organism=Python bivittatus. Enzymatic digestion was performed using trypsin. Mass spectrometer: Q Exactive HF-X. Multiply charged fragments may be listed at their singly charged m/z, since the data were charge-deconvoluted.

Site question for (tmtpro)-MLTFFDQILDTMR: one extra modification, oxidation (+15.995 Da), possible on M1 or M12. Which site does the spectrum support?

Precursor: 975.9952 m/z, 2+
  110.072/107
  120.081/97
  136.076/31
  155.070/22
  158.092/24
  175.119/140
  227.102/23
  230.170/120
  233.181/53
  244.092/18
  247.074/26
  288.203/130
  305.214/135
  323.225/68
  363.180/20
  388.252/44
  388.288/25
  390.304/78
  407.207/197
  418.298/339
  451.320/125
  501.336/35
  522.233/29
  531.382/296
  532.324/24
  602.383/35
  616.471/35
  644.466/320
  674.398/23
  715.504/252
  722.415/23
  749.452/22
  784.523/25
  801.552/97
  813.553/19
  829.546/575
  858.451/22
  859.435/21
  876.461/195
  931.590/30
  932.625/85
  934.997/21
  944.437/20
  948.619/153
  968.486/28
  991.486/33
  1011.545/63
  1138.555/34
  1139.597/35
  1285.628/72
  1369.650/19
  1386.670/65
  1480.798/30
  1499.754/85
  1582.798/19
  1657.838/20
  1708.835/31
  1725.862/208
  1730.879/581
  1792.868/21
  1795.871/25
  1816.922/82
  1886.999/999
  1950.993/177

The site that agrees with y_3+ at 407.207, y_7+ at 876.461 and y_12+ at 1499.754 is M1 and not M12. The modification lies on M1, hence (tmtpro)-M(ox)LTFFDQILDTMR.

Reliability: 0.90
Fragment ions: [(175.119, "y_1+"), (407.207, "y_3+"), (522.233, "y_4+"), (876.461, "y_7+"), (991.486, "y_8+"), (1138.555, "y_9+"), (1285.628, "y_10+"), (1386.670, "y_11+"), (1499.754, "y_12+"), (158.092, "y_1-NH3+"), (858.451, "y_7-H2O+"), (859.435, "y_7-NH3+"), (1369.650, "y_11-NH3+"), (501.336, "b_2-CH4SO+"), (602.383, "b_3-CH4SO+"), (749.452, "b_4-CH4SO+"), (1011.545, "b_6-CH4SO+"), (1139.597, "b_7-CH4SO+"), (1480.798, "b_10-CH4SO+"), (1950.993, "parent+"), (120.081, "imm. F"), (305.214, "whole tag")]